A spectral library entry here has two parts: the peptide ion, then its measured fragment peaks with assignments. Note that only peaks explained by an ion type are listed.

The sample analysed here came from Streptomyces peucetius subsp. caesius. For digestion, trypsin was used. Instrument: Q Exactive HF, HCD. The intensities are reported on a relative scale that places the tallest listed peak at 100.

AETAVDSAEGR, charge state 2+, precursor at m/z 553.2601
84.05=12% immonium E-H2O
102.06=18% immonium E
173.09=100% a2
175.12=14% y1
201.09=64% b2
232.14=24% y2
272.16=12% TAV internal
284.13=42% b3-H2O
302.13=20% b3
355.16=20% b4-H2O
519.25=44% y5
634.28=88% y6
733.34=56% y7
804.38=24% y8
905.43=33% y9
Confidence: secure

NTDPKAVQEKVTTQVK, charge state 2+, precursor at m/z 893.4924
129.10=34% y1-H2O
130.09=8% y1-NH3
147.11=7% y1
198.09=6% b2-H2O
216.10=18% b2
226.16=35% PK internal
246.18=13% y2
297.19=10% PKA internal
331.12=6% b3
357.21=8% y3-NH3
374.24=6% y3
396.26=10% PKAV internal
475.29=8% y4
524.32=8% PKAVQ internal
576.34=20% y5
675.40=6% y6
726.38=9% b7
728.43=100% y13++
785.94=8% y14++
803.49=8% y7
884.96=13% precursor-NH3++
885.46=16% precursor-NH3++ 13C
932.53=9% y8
1060.59=14% y9
1159.67=16% y10
1210.65=11% b11
1230.70=15% y11
Confidence: secure

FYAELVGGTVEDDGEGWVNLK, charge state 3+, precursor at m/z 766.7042
159.09=45% immonium W
173.13=18% TV-CO internal
198.09=27% GGT-H2O internal
200.14=17% NL-CO internal
201.09=28% AE internal
201.12=31% TV internal
214.12=19% VN internal
216.10=14% GGT internal
228.13=15% NL internal
229.12=24% VE internal
235.11=17% YA internal
260.20=35% y2
283.14=89% a2
311.14=45% b2
314.17=42% AEL internal
315.17=19% VGGT internal
357.21=29% y3-NH3
364.15=26% YAE internal
374.24=99% y3
382.18=29% b3
473.31=83% y4
477.23=14% YAEL internal
511.22=24% b4
596.31=17% a5
624.30=25% b5
659.39=25% y5
716.41=100% y6
723.37=23% b6
845.45=21% y7
902.48=46% y8
920.45=19% b9-H2O
1017.49=20% y9
1132.53=43% y10
1261.57=33% y11
Confidence: secure

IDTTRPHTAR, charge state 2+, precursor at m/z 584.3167
86.10=23% immonium L/I
112.09=7% immonium R-NH3
175.12=46% y1
229.12=16% b2
246.16=6% y2
291.16=6% y5++
330.17=7% b3
411.22=7% b7++
419.73=6% y7++
461.26=9% y8-H2O++
461.75=14% b8++
470.26=100% y8++
575.31=13% precursor-H2O++
575.80=15% precursor-NH3++
581.31=36% y5
587.32=10% b5
821.43=9% b7
922.49=10% y8-NH3
993.51=10% b9
1037.51=10% y9-NH3
Confidence: secure